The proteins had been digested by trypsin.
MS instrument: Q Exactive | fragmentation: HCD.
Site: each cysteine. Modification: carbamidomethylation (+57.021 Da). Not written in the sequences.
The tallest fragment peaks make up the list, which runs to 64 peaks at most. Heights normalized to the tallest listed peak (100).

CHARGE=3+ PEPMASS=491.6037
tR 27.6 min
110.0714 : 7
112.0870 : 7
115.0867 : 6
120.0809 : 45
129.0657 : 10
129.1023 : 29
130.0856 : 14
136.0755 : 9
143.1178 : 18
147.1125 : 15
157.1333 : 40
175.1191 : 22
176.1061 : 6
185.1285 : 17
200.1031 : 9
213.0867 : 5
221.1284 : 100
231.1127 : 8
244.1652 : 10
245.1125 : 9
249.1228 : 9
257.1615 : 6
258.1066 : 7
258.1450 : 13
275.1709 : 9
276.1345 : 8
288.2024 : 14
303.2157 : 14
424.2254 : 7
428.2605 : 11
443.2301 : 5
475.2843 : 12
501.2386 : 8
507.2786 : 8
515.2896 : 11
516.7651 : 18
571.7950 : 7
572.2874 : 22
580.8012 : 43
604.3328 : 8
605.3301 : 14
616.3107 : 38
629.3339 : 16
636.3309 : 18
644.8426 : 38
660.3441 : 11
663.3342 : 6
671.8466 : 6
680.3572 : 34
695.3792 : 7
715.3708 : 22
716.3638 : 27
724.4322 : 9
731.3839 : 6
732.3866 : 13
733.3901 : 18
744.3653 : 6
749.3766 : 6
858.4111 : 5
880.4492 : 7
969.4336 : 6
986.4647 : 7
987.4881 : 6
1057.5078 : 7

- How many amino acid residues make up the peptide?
  The peptide has 12 residues.

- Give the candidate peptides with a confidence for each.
  LAQFLRDNPDRK
Assignment confidence: firm, 99%
Runners-up: none

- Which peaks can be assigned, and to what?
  {"112.0870": "R-17 immonium", "120.0809": "F immonium", "129.1023": "y1-18", "130.0856": "y1-17", "147.1125": "y1", "157.1333": "a2", "185.1285": "b2", "303.2157": "y2", "443.2301": "b4-17", "507.2786": "y8(2+)", "515.2896": "y4", "580.8012": "y9(2+)", "629.3339": "y5", "636.3309": "y10-17(2+)", "644.8426": "y10(2+)", "671.8466": "y11-17(2+)", "680.3572": "y11(2+)", "744.3653": "y6"}